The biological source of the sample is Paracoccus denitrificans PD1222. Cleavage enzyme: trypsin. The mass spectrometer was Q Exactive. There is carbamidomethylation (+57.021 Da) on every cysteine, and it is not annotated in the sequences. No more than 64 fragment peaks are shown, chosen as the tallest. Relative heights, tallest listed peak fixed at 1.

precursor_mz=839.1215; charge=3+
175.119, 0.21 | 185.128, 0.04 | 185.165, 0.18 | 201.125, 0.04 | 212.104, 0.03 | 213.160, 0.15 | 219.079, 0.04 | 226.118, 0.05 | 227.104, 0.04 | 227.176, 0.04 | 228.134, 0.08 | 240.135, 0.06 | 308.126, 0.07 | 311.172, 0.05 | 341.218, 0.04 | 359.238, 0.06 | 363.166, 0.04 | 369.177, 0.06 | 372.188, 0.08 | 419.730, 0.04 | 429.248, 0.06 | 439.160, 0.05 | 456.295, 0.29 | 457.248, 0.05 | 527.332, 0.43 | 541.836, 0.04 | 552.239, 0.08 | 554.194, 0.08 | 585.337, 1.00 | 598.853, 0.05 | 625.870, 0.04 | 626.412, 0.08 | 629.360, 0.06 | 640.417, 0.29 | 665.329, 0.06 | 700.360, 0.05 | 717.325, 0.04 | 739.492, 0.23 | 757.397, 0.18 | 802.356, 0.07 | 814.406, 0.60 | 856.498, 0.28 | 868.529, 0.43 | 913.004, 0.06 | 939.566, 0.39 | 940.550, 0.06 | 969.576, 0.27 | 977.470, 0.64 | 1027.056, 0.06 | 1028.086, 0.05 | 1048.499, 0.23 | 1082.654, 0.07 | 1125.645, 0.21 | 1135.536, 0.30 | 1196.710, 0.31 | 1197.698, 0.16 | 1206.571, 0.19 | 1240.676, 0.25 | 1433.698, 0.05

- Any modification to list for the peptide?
  No.

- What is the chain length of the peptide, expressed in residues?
  Number of residues: 27.

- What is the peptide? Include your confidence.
  KTGAATVGAVILGGLASAYGGDPEAIR (very strong)

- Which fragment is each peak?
  175.119 y1 | 359.238 y3 | 585.337 y5 | 700.360 y6 | 757.397 y7 | 814.406 y8 | 977.470 y9 | 1048.499 y10 | 1135.536 y11 | 1206.571 y12 | 1433.698 y15 | 429.248 b5 | 629.360 b7 | 856.498 b10 | 969.576 b11 | 1082.654 b12 | 541.836 b12²⁺ | 1196.710 b14 | 598.853 b14²⁺ | 185.128 internal-LA | 185.165 internal-VI-CO | 201.125 internal-TV | 213.160 internal-VI | 227.104 internal-PE | 227.176 internal-IL | 228.134 internal-VGA | 341.218 internal-GAVI

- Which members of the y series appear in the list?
  y1, y3, y5, y6, y7, y8, y9, y10, y11, y12 and y15.

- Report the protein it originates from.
  Peptidase M48, Ste24p (Pden_2172, A1B420), residues 160 to 186.

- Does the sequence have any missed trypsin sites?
  After K1; 1 in total.

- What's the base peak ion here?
  That peak, m/z 585.337, is y5: the last 5 residues (PEAIR), charge 1+.